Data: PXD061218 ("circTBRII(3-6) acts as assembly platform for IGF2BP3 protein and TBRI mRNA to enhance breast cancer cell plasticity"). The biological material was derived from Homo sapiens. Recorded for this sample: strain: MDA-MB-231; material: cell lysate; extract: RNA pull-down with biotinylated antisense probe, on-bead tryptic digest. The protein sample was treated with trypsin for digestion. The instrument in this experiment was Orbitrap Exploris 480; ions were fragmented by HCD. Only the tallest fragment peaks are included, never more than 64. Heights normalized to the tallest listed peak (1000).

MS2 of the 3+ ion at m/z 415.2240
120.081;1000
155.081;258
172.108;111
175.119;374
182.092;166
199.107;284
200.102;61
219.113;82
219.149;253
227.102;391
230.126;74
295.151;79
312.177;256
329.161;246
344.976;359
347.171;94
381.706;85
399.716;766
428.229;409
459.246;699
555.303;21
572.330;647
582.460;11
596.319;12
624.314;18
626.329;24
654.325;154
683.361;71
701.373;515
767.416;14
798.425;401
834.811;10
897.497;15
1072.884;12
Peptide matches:
#1 QAFVPEIFHR: 99%
Calculated mass: 1242.6509 Da | Cleavages seen: 8 of 9 | Source protein: DNA topoisomerase 3-alpha (TOP3A, Q13472) | Position in protein: 260-269 | Neutral mass: 1242.650 Da
What each peak is:
- y1, 175.119
- y2, 312.177
- y3, 459.246
- y3²⁺, 230.126
- y4, 572.330
- y5, 701.373
- y6, 798.425
- y6²⁺, 399.716
- y7, 897.497
- b2, 200.102
- b3, 347.171
- y2-NH3, 295.151
- y4-NH3, 555.303
- y5-H2O, 683.361
- b2-H2O, 182.092
- b3-H2O, 329.161
- b4-H2O, 428.229
- b6-H2O, 654.325
- a2, 172.108
- internal PE-CO, 199.107
- internal AF, 219.113
- internal PE, 227.102
- internal PEIFH, 624.314
- Imm-F, 120.081